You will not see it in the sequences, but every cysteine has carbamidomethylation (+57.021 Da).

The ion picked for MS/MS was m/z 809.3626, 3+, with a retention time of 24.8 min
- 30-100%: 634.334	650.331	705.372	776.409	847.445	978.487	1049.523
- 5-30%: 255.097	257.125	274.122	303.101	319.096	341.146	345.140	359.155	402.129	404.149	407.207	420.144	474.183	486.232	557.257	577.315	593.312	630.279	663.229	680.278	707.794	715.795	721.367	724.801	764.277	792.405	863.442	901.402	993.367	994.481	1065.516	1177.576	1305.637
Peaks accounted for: 634.33 -> y6+; 776.41 -> y8+; 847.45 -> y9+; 705.37 -> y7+; 978.49 -> y10+; 1049.52 -> y11+; 420.14 -> b3+; 1177.58 -> y12+; 577.32 -> y5+; 407.21 -> y3+; 319.10 -> b2+; 764.28 -> b6+; 257.13 -> internal QQ; 345.14 -> internal TQD; 1305.64 -> y13+; 402.13 -> b3-H2O+; 341.15 -> internal ETQ-H2O; 359.16 -> internal ETQ; 474.18 -> internal ETQD; 663.23 -> b5+; 255.10 -> b2-CH4SO+; 274.12 -> internal AMA; 486.23 -> internal QTQQ
Sequence: [Acetyl]-M[Oxidation]ETQDTQTQQQAMAAAGGITMR, firm, 99%
PTMs: acetylation on the N-terminus and oxidation on M1
Bond coverage: 14 of 21
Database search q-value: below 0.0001
Protein: Small ribosomal subunit protein uS2 (rpsB, A0A7Y4IPI6)
Residues: 1-22

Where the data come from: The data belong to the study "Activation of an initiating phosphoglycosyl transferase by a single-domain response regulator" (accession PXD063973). The analysed material came from Myxococcus xanthus DK 1622. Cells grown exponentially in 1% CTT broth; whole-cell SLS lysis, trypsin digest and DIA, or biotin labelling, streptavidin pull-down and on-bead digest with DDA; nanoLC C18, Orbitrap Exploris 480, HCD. The sample: strain: DK1622 background; material: cells. Digestion enzyme: trypsin. Data were collected with HCD fragmentation on Orbitrap Exploris 480.